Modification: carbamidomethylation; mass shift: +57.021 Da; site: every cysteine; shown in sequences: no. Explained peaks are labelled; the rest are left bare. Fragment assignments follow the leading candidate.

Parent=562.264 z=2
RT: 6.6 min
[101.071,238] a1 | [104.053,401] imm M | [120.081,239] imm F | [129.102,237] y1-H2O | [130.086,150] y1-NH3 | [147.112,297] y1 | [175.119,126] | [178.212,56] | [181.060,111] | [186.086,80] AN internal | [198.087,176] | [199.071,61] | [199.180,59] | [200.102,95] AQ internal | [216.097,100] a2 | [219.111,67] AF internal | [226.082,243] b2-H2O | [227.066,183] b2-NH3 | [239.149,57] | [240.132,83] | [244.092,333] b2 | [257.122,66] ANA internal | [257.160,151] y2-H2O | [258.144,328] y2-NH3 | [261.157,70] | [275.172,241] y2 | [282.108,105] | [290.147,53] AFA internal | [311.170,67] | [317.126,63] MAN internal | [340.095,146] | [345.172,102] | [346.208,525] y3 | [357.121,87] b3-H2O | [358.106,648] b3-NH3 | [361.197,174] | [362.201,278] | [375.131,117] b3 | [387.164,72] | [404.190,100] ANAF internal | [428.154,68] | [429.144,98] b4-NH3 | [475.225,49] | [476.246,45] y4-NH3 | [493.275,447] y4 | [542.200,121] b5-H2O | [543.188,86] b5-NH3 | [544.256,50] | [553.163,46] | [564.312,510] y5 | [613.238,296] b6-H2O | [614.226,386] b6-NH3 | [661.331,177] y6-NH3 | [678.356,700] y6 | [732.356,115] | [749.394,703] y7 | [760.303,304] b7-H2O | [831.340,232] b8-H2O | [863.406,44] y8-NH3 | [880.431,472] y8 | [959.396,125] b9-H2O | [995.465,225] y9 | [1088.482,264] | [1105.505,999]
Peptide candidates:
  QDMANAFAQK 99%
Modifications: none; Calculated monoisotopic mass: 1122.5128 Da; Matched intensity: 75%; Backbone bonds with an ion: 9 of 9; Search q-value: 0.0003; Stretches of unproven order: none

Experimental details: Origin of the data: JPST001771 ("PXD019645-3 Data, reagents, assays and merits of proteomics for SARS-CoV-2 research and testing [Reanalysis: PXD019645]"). The sample: material: cells. enzyme=trypsin. Spectrometer: Orbitrap Fusion Lumos.